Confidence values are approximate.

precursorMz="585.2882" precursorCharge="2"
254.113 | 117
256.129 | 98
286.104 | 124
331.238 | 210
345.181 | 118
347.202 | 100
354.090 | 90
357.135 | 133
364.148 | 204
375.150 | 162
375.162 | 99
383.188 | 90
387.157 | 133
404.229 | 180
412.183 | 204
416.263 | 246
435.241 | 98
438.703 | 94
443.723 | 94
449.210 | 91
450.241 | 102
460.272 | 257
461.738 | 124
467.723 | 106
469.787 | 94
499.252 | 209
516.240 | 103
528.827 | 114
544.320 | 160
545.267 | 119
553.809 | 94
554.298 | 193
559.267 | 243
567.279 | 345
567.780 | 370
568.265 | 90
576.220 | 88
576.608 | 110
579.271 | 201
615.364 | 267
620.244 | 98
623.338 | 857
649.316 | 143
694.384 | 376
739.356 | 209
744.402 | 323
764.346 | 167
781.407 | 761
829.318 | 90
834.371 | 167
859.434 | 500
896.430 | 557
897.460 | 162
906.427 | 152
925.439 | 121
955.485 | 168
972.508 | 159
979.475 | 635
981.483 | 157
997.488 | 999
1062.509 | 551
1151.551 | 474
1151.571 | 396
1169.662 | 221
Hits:
- ATTDSAYEALK (99%)
Modifications: none
Formula: C50H80N12O20
Calculated monoisotopic mass: 1168.5612 Da
Precursor mass error: +0.6 ppm
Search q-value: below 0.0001
Protein match: Outer membrane lipoprotein (CCNA_03806, A0A0H3CCK7)
Measured neutral mass: 1168.562 Da
Residues the ladder does not order: A1-T2, A9-K11
Peak assignments:
| m/z | ion |
|---|---|
| 256.129 | b3-H2O+ |
| 331.238 | y3+ |
| 364.148 | int AYE |
| 375.150 | int TDSA |
| 460.272 | y4+ |
| 499.252 | y9++ |
| 623.338 | y5+ |
| 694.384 | y6+ |
| 781.407 | y7+ |
| 896.430 | y8+ |
| 979.475 | y9-H2O+ |
| 997.488 | y9+ |

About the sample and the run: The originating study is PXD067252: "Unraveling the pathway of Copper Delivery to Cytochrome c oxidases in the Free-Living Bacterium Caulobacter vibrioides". Sampled organism(s): Caulobacter vibrioides NA1000. Sample details: strain: NA1000; material: whole cells. Digestion was done with trypsin. The spectra were recorded on timsTOF Pro.